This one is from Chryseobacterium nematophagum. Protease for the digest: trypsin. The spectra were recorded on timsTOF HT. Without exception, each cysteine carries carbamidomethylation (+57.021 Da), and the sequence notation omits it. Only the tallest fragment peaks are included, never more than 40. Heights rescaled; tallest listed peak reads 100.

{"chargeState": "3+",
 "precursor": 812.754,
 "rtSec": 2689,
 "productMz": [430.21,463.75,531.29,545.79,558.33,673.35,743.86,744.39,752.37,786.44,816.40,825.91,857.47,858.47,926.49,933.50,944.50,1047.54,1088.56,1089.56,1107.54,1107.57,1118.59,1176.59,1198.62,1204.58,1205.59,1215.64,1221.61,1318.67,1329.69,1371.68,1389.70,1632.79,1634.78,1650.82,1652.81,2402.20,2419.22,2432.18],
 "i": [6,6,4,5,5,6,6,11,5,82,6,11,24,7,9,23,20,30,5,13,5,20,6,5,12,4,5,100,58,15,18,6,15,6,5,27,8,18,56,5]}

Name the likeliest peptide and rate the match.
KSQTIDALSYNPANFPTVNVEK [0.99]

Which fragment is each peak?
430.21  PANF internal
463.75  b9-H2O^2
558.33  b5
673.35  b6
743.86  b14-NH3^2
744.39  b7
752.37  b14^2
786.44  y7
825.91  b15^2
857.47  b8
926.49  b9-H2O
933.50  y8
944.50  b9
1047.54  y9
1089.56  b10-H2O
1107.57  b10
1118.59  y10
1198.62  y11-NH3
1204.58  b11-NH3
1205.59  b11-NH3 iso1
1215.64  y11
1221.61  b11
1318.67  b12
1329.69  y12
1371.68  b13-H2O
1389.70  b13
1632.79  b15-H2O
1650.82  b15

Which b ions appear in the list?
b5, b6, b7, b8, b9, b10, b11, b12, b13, b14 and b15.

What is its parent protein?
Outer membrane lipoprotein carrier protein LolA (D1632_06185, A0A3M7LCP9), residues 126 to 147.

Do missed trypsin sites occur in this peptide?
The count is 1, after K1.

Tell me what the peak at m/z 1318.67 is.
For m/z 1318.67, the assignment is b12: the first 12 residues (KSQTIDALSYNP), charge 1+.